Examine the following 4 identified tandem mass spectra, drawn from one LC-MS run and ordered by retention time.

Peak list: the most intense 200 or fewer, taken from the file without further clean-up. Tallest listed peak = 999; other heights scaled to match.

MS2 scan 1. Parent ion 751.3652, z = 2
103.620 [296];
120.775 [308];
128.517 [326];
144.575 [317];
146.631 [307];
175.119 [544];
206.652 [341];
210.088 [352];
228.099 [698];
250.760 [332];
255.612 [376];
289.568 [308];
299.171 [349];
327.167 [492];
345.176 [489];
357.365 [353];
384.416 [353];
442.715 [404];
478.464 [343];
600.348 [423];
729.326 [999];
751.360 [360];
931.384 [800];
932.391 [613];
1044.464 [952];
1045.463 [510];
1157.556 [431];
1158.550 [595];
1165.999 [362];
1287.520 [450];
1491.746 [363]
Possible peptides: {"GTSVILSDHSNSER": "90%"}
Molecular formula: C60H100N20O25
Bond coverage: 5 of 13
Organism: Dicentrarchus labrax
Precursor neutral mass: 1500.716 Da
Fragment assignments:
y1: 175.12
b3-H2O: 228.10
b4-H2O: 327.17
b4: 345.18
y6: 729.33
p 2+: 751.36
y8: 931.38
y8 isotope: 932.39
y9: 1044.46
y9 isotope: 1045.46
y10: 1157.56
y10 isotope: 1158.55

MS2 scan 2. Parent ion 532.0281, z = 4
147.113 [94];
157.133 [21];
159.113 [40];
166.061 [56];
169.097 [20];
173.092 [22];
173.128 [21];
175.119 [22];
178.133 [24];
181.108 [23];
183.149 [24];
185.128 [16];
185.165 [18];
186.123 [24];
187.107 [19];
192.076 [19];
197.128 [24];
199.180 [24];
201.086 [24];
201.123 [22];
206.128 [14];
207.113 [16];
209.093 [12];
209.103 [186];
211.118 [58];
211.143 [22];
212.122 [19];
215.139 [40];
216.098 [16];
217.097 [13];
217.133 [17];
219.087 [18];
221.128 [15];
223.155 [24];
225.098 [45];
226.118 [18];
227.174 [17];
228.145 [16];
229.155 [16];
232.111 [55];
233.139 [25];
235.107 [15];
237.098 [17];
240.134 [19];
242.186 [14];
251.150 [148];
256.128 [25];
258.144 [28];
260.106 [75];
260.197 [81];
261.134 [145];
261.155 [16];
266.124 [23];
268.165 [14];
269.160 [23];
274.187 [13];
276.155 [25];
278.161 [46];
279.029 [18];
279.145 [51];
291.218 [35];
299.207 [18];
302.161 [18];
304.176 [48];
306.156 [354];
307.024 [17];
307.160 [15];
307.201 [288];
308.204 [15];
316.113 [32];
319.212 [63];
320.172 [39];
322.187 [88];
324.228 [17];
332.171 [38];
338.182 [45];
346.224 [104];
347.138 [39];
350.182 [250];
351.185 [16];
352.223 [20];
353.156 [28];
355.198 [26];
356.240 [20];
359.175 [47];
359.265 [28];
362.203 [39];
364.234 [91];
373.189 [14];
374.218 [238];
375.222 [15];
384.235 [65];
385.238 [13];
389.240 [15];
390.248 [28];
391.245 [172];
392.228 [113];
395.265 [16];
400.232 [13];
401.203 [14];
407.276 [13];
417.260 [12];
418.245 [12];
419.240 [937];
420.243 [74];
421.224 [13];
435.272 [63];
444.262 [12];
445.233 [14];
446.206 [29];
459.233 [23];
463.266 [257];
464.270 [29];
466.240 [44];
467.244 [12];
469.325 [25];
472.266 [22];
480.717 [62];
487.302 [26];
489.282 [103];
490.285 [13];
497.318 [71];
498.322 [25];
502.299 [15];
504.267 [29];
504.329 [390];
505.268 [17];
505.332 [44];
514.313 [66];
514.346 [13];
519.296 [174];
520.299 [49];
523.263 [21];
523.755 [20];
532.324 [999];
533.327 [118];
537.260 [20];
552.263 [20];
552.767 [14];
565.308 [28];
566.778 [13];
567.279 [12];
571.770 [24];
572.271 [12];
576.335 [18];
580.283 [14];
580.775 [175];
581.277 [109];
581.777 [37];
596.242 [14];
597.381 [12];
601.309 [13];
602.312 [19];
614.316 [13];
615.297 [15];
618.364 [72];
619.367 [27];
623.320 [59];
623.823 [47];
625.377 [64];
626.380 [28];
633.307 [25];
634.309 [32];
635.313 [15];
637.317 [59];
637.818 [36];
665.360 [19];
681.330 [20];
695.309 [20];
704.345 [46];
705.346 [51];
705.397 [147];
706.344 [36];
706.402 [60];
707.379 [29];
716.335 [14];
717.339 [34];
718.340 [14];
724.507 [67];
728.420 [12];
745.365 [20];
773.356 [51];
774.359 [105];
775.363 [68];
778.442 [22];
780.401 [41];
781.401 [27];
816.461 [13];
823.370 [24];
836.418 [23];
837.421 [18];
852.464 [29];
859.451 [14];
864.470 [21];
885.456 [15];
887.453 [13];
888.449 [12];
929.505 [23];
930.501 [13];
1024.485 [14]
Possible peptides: {"ISHQVSGAHEGGIFSVC(+57.02)VLK": "99%"}
Molecular formula: C93H149N27O28S
Bond coverage: 16 of 19
Organism: Dicentrarchus labrax
Precursor neutral mass: 2124.083 Da
Fragment assignments:
y1: 147.11
a2: 173.13
b2: 201.12
y2-H2O: 242.19
y2: 260.20
b3-H2O: 320.17
b3: 338.18
y3: 359.27
b9 2+: 459.23
b4: 466.24
b4 isotope: 467.24
y4: 519.30
y4 isotope: 520.30
b10 2+: 523.76
b11 2+: 552.26
b11 2+ isotope: 552.77
b5: 565.31
b12-H2O 2+: 571.77
b12-H2O 2+ isotope: 572.27
b12 2+: 580.78
b12 2+ isotope: 581.28
b12 2+ 2nd isotope: 581.78
y5: 618.36
y5 isotope: 619.37
b13 2+: 637.32
b13 2+ isotope: 637.82
y6: 705.40
y6 isotope: 706.40
b15-H2O 2+: 745.37
b8: 780.40
b8 isotope: 781.40
y7: 852.46
y17-H2O 2+: 885.46
Further peaks fit a co-eluting peptide: ARPFEDGLAEDIEK [z=3] - b2 228.15, y2 276.16, y3 389.24, b4 472.27, y4 504.27, b5 601.31, y5 633.31, y6 704.35, b6 716.34, b7 773.36

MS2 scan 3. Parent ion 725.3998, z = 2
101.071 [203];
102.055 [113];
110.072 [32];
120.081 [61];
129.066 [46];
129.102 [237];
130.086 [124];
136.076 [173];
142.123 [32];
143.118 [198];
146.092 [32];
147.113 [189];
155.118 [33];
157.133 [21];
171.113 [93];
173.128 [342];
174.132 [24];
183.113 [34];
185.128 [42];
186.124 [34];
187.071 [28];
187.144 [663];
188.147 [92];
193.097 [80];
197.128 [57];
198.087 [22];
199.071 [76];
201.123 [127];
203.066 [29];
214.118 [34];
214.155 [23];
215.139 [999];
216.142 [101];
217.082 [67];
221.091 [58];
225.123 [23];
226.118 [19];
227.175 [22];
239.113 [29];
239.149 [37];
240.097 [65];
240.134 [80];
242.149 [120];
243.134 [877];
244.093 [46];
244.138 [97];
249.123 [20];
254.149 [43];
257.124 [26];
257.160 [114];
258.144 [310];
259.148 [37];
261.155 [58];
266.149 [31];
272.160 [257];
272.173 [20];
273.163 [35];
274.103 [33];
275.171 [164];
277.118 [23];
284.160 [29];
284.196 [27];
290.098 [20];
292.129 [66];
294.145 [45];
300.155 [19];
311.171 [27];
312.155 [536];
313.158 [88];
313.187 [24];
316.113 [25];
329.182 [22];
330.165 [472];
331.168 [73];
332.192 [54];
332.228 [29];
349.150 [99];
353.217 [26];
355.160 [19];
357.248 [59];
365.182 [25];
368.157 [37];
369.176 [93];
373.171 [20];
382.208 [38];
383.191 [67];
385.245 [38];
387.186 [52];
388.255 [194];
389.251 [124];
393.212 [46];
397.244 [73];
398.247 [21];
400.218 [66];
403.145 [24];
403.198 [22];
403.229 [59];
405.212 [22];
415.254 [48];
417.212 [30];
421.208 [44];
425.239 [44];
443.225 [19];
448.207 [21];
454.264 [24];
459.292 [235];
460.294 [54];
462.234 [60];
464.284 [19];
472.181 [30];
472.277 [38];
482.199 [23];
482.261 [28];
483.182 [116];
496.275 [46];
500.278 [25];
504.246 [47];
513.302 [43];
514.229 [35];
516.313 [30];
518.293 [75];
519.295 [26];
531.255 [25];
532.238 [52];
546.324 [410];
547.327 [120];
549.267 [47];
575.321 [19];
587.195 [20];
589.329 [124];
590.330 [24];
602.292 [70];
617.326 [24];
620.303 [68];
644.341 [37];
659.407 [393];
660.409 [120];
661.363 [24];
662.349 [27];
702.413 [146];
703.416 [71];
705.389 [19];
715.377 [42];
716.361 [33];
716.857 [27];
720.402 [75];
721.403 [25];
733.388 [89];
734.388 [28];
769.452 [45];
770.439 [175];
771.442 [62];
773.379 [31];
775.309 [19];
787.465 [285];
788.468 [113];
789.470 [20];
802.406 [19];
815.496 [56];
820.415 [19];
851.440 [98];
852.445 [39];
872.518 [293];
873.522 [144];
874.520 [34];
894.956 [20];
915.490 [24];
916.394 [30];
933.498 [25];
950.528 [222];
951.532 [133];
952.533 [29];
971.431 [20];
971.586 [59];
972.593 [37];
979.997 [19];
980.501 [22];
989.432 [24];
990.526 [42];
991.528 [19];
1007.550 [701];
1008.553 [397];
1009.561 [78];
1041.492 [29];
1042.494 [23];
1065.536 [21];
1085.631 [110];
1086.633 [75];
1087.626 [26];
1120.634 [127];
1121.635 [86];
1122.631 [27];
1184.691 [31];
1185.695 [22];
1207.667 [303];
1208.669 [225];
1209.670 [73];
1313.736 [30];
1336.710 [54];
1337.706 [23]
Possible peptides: {"IESLGYQLSALQK": "99%"}
Molecular formula: C65H108N16O21
Bond coverage: 12 of 12
Organism: Dicentrarchus labrax
Precursor neutral mass: 1448.785 Da
Fragment assignments:
Q immonium: 101.07
E immonium: 102.06
y1-H2O: 129.10
y1-NH3: 130.09
Y immonium: 136.08
int. LG-CO: 143.12
y1: 147.11
int. AL-CO: 157.13
int. LG: 171.11
int. SL-CO: 173.13
int. SL-CO isotope: 174.13
int. SL-H2O: 183.11
int. AL: 185.13
int. GY-CO: 193.10
int. ES-H2O: 199.07
int. SL: 201.12
int. QL-CO: 214.16
a2: 215.14
a2 isotope: 216.14
int. ES: 217.08
int. GY: 221.09
b2-H2O: 225.12
int. QL: 242.15
b2: 243.13
b2 isotope: 244.14
y2-H2O: 257.16
y2-NH3: 258.14
y2-NH3 isotope: 259.15
y2: 275.17
int. YQ: 292.13
int. QLS-H2O: 311.17
b3-H2O: 312.16
b3-H2O isotope: 313.16
int. ALQ: 313.19
int. QLS: 329.18
b3: 330.17
b3 isotope: 331.17
int. GYQ: 349.15
int. ESLG: 387.19
y3: 388.26
int. QLSA: 400.22
int. YQL: 405.21
int. SLGY: 421.21
b4-H2O: 425.24
y4: 459.29
y4 isotope: 460.29
int. LGYQ: 462.23
b5-H2O: 482.26
y5: 546.32
y5 isotope: 547.33
y6: 659.41
y6 isotope: 660.41
y7-H2O: 769.45
y7-NH3: 770.44
y7-NH3 isotope: 771.44
b7-H2O: 773.38
y7: 787.47
y7 isotope: 788.47
y7 2nd isotope: 789.47
y8-NH3: 933.50
y8: 950.53
y8 isotope: 951.53
y8 2nd isotope: 952.53
y9-NH3: 990.53
y9-NH3 isotope: 991.53
y9: 1007.55
y9 isotope: 1008.55
y9 2nd isotope: 1009.56
y10: 1120.63
y10 isotope: 1121.64
y10 2nd isotope: 1122.63
y11: 1207.67
y11 isotope: 1208.67
y11 2nd isotope: 1209.67
y12: 1336.71
y12 isotope: 1337.71
Further peaks fit a co-eluting peptide: TLGLSDSGEEVNVGILAEGGKK [z=3] - b3 272.16, y3 332.23, b4 385.25, y4 389.25, b5 472.28, y5 518.29, y6 589.33, y7 702.41, y8 815.50, y9 872.52, y10 971.59, y11 1085.63, y12 1184.69, y13 1313.74

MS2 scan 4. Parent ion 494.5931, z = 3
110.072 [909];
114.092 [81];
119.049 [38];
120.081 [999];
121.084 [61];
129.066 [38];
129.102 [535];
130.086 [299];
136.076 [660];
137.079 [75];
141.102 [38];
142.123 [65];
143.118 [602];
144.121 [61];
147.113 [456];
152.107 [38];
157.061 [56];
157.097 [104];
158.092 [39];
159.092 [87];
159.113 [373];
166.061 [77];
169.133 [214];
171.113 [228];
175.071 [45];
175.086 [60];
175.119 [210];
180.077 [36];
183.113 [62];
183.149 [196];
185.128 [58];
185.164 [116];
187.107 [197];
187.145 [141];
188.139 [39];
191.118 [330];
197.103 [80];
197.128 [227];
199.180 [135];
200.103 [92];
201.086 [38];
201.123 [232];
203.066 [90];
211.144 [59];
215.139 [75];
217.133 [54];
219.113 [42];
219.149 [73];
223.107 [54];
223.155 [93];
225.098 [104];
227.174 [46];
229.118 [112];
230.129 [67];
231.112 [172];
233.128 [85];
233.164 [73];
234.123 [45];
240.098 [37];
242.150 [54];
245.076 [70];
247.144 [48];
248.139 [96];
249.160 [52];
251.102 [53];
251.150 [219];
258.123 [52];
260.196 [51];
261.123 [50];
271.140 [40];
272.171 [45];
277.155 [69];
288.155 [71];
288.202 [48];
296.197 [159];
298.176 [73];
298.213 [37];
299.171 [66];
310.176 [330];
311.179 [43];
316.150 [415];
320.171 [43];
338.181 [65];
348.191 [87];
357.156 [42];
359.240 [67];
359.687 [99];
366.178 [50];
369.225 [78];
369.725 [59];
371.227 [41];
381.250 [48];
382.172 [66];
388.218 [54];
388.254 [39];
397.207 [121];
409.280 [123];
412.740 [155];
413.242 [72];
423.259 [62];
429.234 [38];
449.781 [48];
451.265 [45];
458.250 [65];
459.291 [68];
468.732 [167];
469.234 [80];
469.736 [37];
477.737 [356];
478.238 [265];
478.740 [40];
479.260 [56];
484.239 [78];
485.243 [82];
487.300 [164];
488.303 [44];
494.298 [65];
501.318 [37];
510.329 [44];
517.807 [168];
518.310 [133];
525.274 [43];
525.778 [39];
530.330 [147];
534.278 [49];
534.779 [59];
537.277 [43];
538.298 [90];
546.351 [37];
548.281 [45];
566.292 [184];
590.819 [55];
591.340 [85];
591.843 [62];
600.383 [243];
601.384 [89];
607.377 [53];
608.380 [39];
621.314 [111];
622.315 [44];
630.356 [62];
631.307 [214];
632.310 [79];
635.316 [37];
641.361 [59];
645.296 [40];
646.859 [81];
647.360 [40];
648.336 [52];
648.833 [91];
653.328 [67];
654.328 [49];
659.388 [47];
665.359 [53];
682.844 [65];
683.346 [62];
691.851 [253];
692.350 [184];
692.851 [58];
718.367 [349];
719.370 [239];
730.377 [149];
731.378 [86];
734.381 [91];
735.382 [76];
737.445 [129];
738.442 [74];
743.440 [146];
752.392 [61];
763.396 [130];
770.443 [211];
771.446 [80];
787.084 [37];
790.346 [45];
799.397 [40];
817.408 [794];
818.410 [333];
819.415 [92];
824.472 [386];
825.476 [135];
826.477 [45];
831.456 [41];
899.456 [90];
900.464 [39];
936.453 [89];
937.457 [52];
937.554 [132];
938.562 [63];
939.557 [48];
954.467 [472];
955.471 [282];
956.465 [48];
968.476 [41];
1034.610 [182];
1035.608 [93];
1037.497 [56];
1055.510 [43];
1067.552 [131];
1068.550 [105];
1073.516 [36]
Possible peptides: {"VSDILHSVFSSYK": "99%"}
Molecular formula: C68H104N16O21
Bond coverage: 12 of 12
Organism: Dicentrarchus labrax
Precursor neutral mass: 1480.757 Da
Fragment assignments:
H immonium: 110.07
F immonium: 120.08
F immonium isotope: 121.08
y1-H2O: 129.10
y1-NH3: 130.09
Y immonium: 136.08
Y immonium isotope: 137.08
y1: 147.11
int. SS-H2O: 157.06
a2: 159.11
int. SS: 175.07
b2: 187.11
int. HS-CO: 197.10
int. IL-CO: 199.18
int. DI-CO: 201.12
int. SD: 203.07
int. VF-CO: 219.15
int. SY-CO: 223.11
int. LH-CO: 223.16
int. HS: 225.10
int. IL: 227.17
int. DI: 229.12
int. VF: 247.14
int. SY: 251.10
int. LH: 251.15
y2: 310.18
y2 isotope: 311.18
int. SDI: 316.15
int. LHS-H2O: 320.17
int. LHS: 338.18
y3: 397.21
int. SDIL: 429.23
int. ILHS: 451.27
y8-H2O 2+: 468.73
y8-H2O 2+ isotope: 469.23
y8-H2O 2+ 2nd isotope: 469.74
y8 2+: 477.74
y8 2+ isotope: 478.24
y8 2+ 2nd isotope: 478.74
int. DILH: 479.26
y4: 484.24
y9-H2O 2+: 525.27
y9-H2O 2+ isotope: 525.78
y9 2+: 534.28
y9 2+ isotope: 534.78
y10 2+: 590.82
y5: 631.31
y5 isotope: 632.31
y11 2+: 648.34
b6: 665.36
y12-H2O 2+: 682.84
y12-H2O 2+ isotope: 683.35
y12 2+: 691.85
y12 2+ isotope: 692.35
y12 2+ 2nd isotope: 692.85
y6: 730.38
y6 isotope: 731.38
b7-H2O: 734.38
b7-H2O isotope: 735.38
b7: 752.39
y7-H2O: 799.40
y7: 817.41
y7 isotope: 818.41
y7 2nd isotope: 819.42
y8-H2O: 936.45
y8-H2O isotope: 937.46
y8: 954.47
y8 isotope: 955.47
y9: 1067.55
y9 isotope: 1068.55

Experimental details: Sample organism: Dicentrarchus labrax. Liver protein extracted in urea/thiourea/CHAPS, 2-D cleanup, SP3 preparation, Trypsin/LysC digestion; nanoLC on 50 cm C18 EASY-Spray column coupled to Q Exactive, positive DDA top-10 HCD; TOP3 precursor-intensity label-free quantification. enzyme=trypsin. Data acquired on Q Exactive.